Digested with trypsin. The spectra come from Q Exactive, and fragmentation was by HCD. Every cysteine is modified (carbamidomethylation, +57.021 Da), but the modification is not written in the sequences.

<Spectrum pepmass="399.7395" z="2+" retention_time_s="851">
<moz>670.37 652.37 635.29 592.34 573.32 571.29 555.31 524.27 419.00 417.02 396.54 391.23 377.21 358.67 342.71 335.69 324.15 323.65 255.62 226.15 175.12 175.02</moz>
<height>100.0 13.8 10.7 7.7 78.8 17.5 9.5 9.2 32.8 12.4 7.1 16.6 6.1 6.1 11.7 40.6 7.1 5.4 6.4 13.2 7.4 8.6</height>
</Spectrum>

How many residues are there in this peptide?
Residue count: 7.

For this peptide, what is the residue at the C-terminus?
Lysine, symbol K.

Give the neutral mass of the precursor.
Mass (neutral) 797.464 Da, computed as (m/z − 1.00728) × 2.

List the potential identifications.
KPPESLK (high, 85%)

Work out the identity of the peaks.
226.15 is b2 | 324.15 is internal PPE | 335.69 is y6(2+) | 391.23 is p-NH3(2+) | 524.27 is internal PPESL | 555.31 is y5-H2O | 573.32 is y5 | 652.37 is b6 | 670.37 is y6

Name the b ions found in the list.
b2 and b6.

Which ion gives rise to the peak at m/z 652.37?
m/z 652.37: b6, the first 6 residues (KPPESL), charge 1+.

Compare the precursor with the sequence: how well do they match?
Calculated m/z 399.7396 implies an error of -0.3 ppm.